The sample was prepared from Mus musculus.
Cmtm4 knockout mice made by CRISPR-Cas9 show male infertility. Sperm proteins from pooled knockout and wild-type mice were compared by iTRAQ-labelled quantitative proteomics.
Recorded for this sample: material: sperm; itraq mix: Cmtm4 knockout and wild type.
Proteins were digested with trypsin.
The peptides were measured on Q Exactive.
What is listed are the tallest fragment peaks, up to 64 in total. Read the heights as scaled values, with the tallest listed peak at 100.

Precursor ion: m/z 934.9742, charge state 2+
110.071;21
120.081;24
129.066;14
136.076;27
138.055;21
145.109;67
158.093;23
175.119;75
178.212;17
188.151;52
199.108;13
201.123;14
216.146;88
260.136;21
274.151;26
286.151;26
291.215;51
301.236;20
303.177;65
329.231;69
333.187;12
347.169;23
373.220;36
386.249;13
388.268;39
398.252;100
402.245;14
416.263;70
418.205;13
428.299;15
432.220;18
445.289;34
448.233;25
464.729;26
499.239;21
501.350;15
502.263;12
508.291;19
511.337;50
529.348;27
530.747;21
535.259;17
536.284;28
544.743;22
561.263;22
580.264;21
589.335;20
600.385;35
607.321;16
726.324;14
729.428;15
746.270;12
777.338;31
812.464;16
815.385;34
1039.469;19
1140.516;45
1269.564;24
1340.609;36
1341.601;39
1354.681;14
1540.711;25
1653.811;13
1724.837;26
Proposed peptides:
  (+144.10)-ALSLAETYVSEEEQR (prob. 99%)
Modifications: an iTRAQ 4-plex tag on the N-terminus
Mass error: +2.8 ppm
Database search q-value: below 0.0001
From protein: Zinc finger, MYND domain containing 12 (Zmynd12, A2BGJ5)
Position in protein: 333-347
Residues whose order the peaks leave open: Y8-V9, S10-E11
Peak annotations: 175.12 -> y1, 303.18 -> y2, 432.22 -> y3, 561.26 -> y4, 777.34 -> y6, 1039.47 -> y8, 1140.52 -> y9, 1269.56 -> y10, 1340.61 -> y11, 1540.71 -> y13, 1653.81 -> y14, 216.15 -> b1, 329.23 -> b2, 416.26 -> b3, 529.35 -> b4, 600.39 -> b5, 729.43 -> b6, 158.09 -> y1-NH3, 286.15 -> y2-NH3, 398.25 -> b3-H2O, 511.34 -> b4-H2O, 812.46 -> b7-H2O, 188.15 -> a1, 301.24 -> a2, 388.27 -> a3, 501.35 -> a4, 201.12 -> int LS, 136.08 -> immonium Y, 145.11 -> intact tag, 1341.60 -> y11 isotope